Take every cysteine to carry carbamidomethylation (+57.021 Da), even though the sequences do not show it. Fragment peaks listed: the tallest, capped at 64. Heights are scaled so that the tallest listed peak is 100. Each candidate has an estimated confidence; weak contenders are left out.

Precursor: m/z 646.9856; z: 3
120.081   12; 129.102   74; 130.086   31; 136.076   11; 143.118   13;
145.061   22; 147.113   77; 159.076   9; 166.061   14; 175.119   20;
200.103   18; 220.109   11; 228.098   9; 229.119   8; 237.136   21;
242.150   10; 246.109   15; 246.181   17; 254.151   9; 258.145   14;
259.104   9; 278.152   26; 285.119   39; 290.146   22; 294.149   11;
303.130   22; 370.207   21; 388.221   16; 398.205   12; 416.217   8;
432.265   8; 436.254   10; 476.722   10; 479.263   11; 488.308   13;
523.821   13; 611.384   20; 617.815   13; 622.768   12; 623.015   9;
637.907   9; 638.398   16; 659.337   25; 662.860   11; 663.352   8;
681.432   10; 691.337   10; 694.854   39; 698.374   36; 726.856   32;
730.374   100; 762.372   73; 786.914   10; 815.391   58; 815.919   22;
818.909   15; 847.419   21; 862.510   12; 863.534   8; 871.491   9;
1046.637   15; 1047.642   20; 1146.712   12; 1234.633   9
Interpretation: SGTGIAAM(+15.99)SVM(+15.99)RPEQIMK
P(correct): 75%
Other candidates: SGTGIAAM(+15.99)SVMRPEQIM(+15.99)K (confidence 20%)
These differ only in where the modification sits.
Source protein: V-type proton ATPase 16 kDa proteolipid subunit c (ATP6V0C, P27449) | Protein's organism: Homo sapiens | Observed mass: 1937.935 Da
Annotation, assuming the first: 147.113 = y1, 278.152 = y2, 1234.633 = y10, 617.815 = y10++, 691.337 = y11++, 726.856 = y12++, 762.372 = y13++, 818.909 = y14++, 847.419 = y15++, 145.061 = b2, 246.109 = b3, 303.130 = b4, 416.217 = b5, 129.102 = y1-H2O, 130.086 = y1-NH3, 659.337 = y11-CH4SO++, 694.854 = y12-CH4SO++, 730.374 = y13-CH4SO++, 786.914 = y14-CH4SO++, 228.098 = b3-H2O, 285.119 = b4-H2O, 398.205 = b5-H2O, 388.221 = a5, 242.150 = internal-GIA

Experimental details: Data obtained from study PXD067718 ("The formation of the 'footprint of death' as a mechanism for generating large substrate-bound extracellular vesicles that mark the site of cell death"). Sample organism: Homo sapiens. A431 cells treated with ABT-737 plus S63845; FOOD enriched in situ by PBS washes and trypsin/EDTA, lysed; SDS-PAGE, 10 bands per lane, in-gel trypsin digestion; nano-LC C18, Orbitrap Eclipse, positive DDA, HCD. The sample: strain: A431; treatment: BH3-mimetic cocktail (ABT-737 plus S63845); dose: 2.5 µM ABT-737, 0.5 µM S63845. The digestion used trypsin. The spectra come from Orbitrap Eclipse, and fragmentation was by HCD.